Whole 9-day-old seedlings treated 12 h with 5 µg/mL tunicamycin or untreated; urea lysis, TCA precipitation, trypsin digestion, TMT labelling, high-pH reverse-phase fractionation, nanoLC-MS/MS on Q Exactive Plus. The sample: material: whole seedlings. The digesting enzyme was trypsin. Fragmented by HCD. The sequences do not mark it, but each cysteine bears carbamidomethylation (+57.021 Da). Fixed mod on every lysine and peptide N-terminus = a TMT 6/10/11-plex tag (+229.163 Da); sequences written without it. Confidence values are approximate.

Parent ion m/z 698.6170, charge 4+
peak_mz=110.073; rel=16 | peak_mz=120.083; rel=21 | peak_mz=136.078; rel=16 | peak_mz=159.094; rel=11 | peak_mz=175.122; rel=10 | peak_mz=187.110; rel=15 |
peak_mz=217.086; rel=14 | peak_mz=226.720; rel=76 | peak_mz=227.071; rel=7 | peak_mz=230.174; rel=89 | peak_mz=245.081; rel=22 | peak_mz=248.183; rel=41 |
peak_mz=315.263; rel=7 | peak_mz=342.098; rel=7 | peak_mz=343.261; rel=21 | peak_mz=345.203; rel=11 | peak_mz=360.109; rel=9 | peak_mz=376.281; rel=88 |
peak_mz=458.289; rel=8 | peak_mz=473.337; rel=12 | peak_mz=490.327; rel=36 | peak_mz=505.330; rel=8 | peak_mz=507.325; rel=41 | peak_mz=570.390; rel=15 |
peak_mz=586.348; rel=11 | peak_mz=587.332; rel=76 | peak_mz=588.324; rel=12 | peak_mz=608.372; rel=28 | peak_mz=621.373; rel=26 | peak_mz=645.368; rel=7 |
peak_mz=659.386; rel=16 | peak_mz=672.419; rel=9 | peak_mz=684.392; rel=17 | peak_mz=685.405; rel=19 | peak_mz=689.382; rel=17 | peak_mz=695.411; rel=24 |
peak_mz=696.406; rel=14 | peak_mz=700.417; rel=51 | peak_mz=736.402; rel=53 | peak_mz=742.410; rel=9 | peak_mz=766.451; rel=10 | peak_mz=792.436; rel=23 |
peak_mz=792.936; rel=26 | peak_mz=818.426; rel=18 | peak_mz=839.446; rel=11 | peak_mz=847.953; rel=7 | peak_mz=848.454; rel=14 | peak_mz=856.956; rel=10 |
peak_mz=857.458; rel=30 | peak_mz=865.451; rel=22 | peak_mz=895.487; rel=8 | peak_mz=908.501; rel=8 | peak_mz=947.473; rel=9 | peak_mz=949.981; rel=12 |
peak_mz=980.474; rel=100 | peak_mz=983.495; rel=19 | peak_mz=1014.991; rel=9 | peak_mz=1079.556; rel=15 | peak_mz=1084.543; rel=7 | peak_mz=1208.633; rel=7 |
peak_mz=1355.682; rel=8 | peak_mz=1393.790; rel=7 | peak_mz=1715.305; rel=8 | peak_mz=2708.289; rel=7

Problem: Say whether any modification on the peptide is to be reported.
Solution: Negative.

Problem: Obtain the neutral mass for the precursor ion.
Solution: 2790.439 Da, calculated as (m/z − 1.00728) × 4.

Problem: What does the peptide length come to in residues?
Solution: Length: 18 residues.

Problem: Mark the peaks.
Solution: y(1) = 376.281, y(2) = 507.325, y(3) = 608.372, y(4) = 695.411, y(5) = 766.451, y(6) = 895.487, y(8)^2+ = 684.392, y(10)^2+ = 792.436, y(11)^2+ = 856.956, b(1) = 343.261, b(2) = 490.327, b(3) = 621.373, b(4) = 736.402, b(5) = 865.451, b(6) = 980.474, b(7) = 1079.556, y(11)-18^2+ = 847.953, y(11)-17^2+ = 848.454, a(1) = 315.263, TD internal = 217.086, DE-18 internal = 227.071, DE internal = 245.081, DED-18 internal = 342.098, DED internal = 360.109, DKD internal = 588.324, TDKD internal = 689.382, Imm-F = 120.083, tag ion = 230.174, y(4) isotope = 696.406, y(10)^2+ isotope = 792.936

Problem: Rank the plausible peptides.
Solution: LFMDEDVETDKDEASTMK (0.99)

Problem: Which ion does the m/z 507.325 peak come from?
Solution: The ion y(2) gives the peak at m/z 507.325; it corresponds to the last 2 residues (MK), charge 1+.

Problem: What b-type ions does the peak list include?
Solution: b1, b2, b3, b4, b5, b6 and b7.

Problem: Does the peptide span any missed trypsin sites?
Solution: The sequence shows 1: after K11.